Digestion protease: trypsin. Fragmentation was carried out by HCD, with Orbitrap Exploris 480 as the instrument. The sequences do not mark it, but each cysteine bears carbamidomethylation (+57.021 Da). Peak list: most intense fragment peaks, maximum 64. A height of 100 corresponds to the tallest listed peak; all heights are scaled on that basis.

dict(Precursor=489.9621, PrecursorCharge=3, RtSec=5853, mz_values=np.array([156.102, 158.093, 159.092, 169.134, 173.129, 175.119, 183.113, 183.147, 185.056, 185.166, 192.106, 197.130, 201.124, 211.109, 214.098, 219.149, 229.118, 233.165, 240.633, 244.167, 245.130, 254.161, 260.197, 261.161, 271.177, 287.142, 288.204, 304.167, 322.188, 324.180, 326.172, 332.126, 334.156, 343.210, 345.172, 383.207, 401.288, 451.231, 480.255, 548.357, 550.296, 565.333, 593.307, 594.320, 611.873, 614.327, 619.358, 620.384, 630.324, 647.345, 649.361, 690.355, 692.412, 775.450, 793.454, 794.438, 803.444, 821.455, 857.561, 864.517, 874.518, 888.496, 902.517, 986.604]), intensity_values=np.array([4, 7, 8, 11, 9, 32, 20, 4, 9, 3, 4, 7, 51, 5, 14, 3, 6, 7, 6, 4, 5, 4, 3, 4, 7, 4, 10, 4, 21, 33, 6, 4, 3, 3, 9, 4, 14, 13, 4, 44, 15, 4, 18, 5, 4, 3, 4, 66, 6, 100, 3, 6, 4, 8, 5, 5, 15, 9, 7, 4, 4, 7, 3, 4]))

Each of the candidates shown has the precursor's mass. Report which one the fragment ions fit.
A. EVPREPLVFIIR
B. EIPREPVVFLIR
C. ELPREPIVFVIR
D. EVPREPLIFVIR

It is A, EVPREPLVFIIR. Matched b and y ions by option: 10 for A, 5 for B, 2 for C and 8 for D.

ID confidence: very high, 99%
Ion assignments:
y1-NH3 158.09
internal VP-CO 169.13
y1 175.12
internal VP 197.13
a2 201.12
b2-H2O 211.11
b2 229.12
internal FI-CO 233.17
internal PR 254.16
internal FI 261.16
y2-NH3 271.18
y2 288.20
b3 326.17
internal PRE 383.21
y3 401.29
internal PREP 480.26
y4 548.36
b5-H2O 593.31
y10-NH3^2 611.87
y10^2 620.38
b6-H2O 690.36
internal PREPLV 692.41
a7 793.45
b7-H2O 803.44
b7 821.46
y7 857.56
b8-H2O 902.52
y8 986.60